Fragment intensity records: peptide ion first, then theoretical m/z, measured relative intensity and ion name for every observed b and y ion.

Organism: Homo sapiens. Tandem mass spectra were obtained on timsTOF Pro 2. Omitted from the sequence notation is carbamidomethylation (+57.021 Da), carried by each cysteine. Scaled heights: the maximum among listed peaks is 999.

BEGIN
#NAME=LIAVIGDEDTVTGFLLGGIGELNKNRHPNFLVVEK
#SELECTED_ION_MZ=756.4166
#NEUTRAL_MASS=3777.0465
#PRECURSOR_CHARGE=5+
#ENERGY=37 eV
m/z  relative abundance  assignment
227.175  458  b2
276.155  596  y2
298.213  519  b3
397.281  469  b4
474.292  729  y4
510.365  646  b5
567.386  403  b6
682.413  188  b7
734.445  149  y6
740.923  469  y12²⁺
811.456  193  b8
848.488  624  y7
854.486  254  y14²⁺
926.483  508  b9
945.540  331  y8
1027.531  403  b10
1032.571  889  y18²⁺
1061.082  999  y19²⁺
1082.599  193  y9
1126.599  276  b11
1174.166  281  y21²⁺
1276.211  116  y23²⁺
1284.668  171  b13
1326.735  320  y24²⁺
1352.743  155  y11
END

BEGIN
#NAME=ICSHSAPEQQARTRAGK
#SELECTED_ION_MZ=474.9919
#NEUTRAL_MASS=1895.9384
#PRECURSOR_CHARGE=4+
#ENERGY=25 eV
m/z  relative abundance  assignment
498.213  509  b4
572.813  622  y10²⁺
585.245  715  b5
621.339  741  y11²⁺
656.858  999  y12²⁺
700.374  787  y13²⁺
768.903  695  y14²⁺
END

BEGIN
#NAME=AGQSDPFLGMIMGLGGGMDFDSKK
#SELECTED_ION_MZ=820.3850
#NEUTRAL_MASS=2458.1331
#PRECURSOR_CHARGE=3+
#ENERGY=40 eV
m/z  relative abundance  assignment
257.124  343  b3
344.156  465  b4
362.240  294  y3
459.183  999  b5
492.726  393  y9²⁺
521.237  659  y10²⁺
606.290  141  y12²⁺
624.335  244  y5
671.810  168  y13²⁺
728.352  378  y14²⁺
739.362  450  y6
793.872  339  y15²⁺
816.389  320  b8
822.383  427  y16²⁺
870.403  248  y7
873.410  160  b9
878.925  221  y17²⁺
927.424  225  y8
952.459  217  y18²⁺
984.445  244  y9
1000.986  313  y19²⁺
1004.451  389  b10
1041.467  362  y10
1058.499  473  y20²⁺
1102.015  195  y21²⁺
1117.535  103  b11
1154.551  255  y11
1211.573  114  y12
1248.575  210  b12
1305.597  168  b13
1342.613  38  y13
1418.681  317  b14
1455.697  80  y14
1643.759  183  y16
END

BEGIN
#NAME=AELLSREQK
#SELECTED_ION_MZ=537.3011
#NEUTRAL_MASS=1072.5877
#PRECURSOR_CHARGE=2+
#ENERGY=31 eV
m/z  relative abundance  assignment
314.171  380  b3
427.255  348  b4
560.315  256  y4
647.347  215  y5
760.431  999  y6
799.431  141  b7
873.515  377  y7
927.489  589  b8
1002.558  248  y8
END

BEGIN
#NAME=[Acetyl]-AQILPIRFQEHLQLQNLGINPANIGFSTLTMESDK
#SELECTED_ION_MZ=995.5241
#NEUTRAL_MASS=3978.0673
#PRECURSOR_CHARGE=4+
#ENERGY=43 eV
m/z  relative abundance  assignment
349.172  412  y3
355.198  180  b3
478.214  854  y4
688.378  825  b11²⁺
710.303  500  y6
721.845  534  y13²⁺
805.890  610  y15²⁺
823.387  343  y7
865.491  621  b14²⁺
924.434  145  y8
929.520  407  b15²⁺
986.542  616  b16²⁺
1011.466  999  y9
1071.595  610  b18²⁺
1125.557  58  y21²⁺
1128.137  598  b19²⁺
1158.535  488  y10
1185.158  674  b20²⁺
1215.556  407  y11
1302.671  488  y24²⁺
1610.773  186  y15
END

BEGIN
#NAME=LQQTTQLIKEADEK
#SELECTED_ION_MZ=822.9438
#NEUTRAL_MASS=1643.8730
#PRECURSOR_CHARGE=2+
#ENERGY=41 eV
m/z  relative abundance  assignment
242.150  780  b2
276.155  709  y2
370.208  408  b3
391.182  372  y3
462.219  727  y4
471.256  473  b4
572.304  313  b5
591.262  526  y5
719.357  999  y6
813.446  207  b7
832.441  431  y7
926.531  59  b8
945.525  514  y8
1073.584  703  y9
1174.631  727  y10
1183.668  154  b10
1275.679  396  y11
1369.732  272  b12
1403.738  77  y12
1498.775  53  b13
END

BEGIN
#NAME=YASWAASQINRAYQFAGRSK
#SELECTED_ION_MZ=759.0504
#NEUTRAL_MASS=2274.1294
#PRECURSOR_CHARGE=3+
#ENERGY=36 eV
m/z  relative abundance  assignment
235.108  229  b2
322.140  47  b3
447.267  164  y4
508.219  215  b4
518.305  246  y5
579.256  260  b5
649.342  239  y11²⁺
650.293  215  b6
665.373  253  y6
705.884  323  y12²⁺
769.913  164  y13²⁺
793.432  126  y7
813.429  442  y14²⁺
848.948  300  y15²⁺
865.384  178  b8
879.423  386  b15²⁺
884.466  999  y16²⁺
914.942  269  b16²⁺
943.453  72  b17²⁺
956.495  410  y8
977.506  206  y17²⁺
1021.022  365  y18²⁺
1021.503  96  b18²⁺
1027.532  140  y9
1056.540  250  y19²⁺
1319.649  194  b12
END

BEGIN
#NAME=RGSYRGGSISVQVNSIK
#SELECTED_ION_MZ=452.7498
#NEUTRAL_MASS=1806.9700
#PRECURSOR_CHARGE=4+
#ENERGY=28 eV
m/z  relative abundance  assignment
260.197  355  y2
347.229  360  y3
367.688  414  b7²⁺
411.204  519  b8²⁺
461.272  660  y4
464.225  293  b4
467.746  531  b9²⁺
511.262  548  b10²⁺
560.340  999  y5
560.797  368  b11²⁺
624.826  535  b12²⁺
688.399  360  y6
731.381  447  b14²⁺
734.369  339  b7
754.415  380  y14²⁺
787.467  242  y7
934.485  171  b9
987.583  163  y9
1021.517  159  b10
END

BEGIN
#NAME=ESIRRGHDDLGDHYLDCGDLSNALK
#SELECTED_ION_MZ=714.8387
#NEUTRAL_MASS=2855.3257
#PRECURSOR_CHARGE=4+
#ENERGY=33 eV
m/z  relative abundance  assignment
532.309  316  y5
533.755  320  b9²⁺
645.393  290  y6
676.321  999  b12²⁺
684.827  203  y12²⁺
744.851  696  b13²⁺
753.356  290  y13²⁺
760.420  240  y7
817.441  166  y8
826.382  453  b14²⁺
882.924  440  b15²⁺
940.438  310  b16²⁺
977.472  170  y9
1092.499  256  y10
1179.587  30  b10
1205.583  206  y11
END

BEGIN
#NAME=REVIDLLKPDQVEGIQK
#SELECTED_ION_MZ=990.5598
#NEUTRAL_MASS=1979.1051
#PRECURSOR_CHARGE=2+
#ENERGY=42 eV
m/z  relative abundance  assignment
445.277  709  y4
498.303  999  b4
801.446  333  y7
839.499  333  b7
967.594  407  b8
END

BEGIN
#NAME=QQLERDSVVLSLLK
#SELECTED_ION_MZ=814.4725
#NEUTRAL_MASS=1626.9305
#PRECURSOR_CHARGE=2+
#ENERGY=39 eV
m/z  relative abundance  assignment
260.197  944  y2
460.313  999  y4
499.251  935  b4
573.397  834  y5
672.465  660  y6
770.379  917  b6
858.566  660  y8
956.480  760  b8
1168.632  504  b10
1255.664  697  b11
1368.748  266  b12
1481.832  779  b13
1499.879  367  y13
END